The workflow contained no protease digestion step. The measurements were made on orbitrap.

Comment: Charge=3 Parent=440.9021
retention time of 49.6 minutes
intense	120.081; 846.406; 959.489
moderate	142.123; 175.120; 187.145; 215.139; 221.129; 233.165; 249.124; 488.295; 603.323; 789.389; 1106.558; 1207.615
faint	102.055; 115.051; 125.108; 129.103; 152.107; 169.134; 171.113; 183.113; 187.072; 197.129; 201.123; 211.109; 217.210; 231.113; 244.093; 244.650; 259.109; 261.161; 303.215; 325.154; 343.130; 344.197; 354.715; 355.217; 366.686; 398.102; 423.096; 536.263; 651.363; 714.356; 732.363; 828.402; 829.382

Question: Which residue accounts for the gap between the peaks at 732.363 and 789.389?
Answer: Gap: 57.026 | Match: glycine (G) | Residue mass: 57.021

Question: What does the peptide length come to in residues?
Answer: Residue count: 12.

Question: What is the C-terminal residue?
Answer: Arginine (R)

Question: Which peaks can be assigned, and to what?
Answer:
* 846.406 = y8
* 959.489 = y9
* 120.081 = immonium F
* 233.165 = internal FL-CO
* 789.389 = y7
* 187.145 = a2
* 221.129 = internal TF-CO
* 1106.558 = y10
* 603.323 = y5
* 488.295 = y4
* 249.124 = internal TF
* 215.139 = b2
* 1207.615 = y11
* 175.120 = y1
* 261.161 = internal FL
* 344.197 = b3-H2O
* 197.129 = b2-H2O
* 714.356 = y6-H2O
* 828.402 = y8-H2O
* 829.382 = y8-NH3
* 732.363 = y6
* 244.650 = y4++
* 303.215 = y2
* 115.051 = internal GG
* 231.113 = internal TF-H2O
* 102.055 = immonium E
* 244.093 = internal GGE
* 366.686 = y6++
* 171.113 = internal LG
* 187.072 = internal GE

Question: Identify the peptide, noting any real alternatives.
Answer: LTFLGGEDGQKR, probability 0.99

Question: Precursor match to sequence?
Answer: The calculated value is m/z 440.9017, and the resulting error is +0.8 ppm.

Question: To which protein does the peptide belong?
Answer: Mediator of RNA polymerase II transcription subunit 12 (MED12, Q93074), residues 804 to 815.

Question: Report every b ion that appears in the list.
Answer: b2.

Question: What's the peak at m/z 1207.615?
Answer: The m/z 1207.615 peak is y11, meaning the last 11 residues (TFLGGEDGQKR), charge 1+.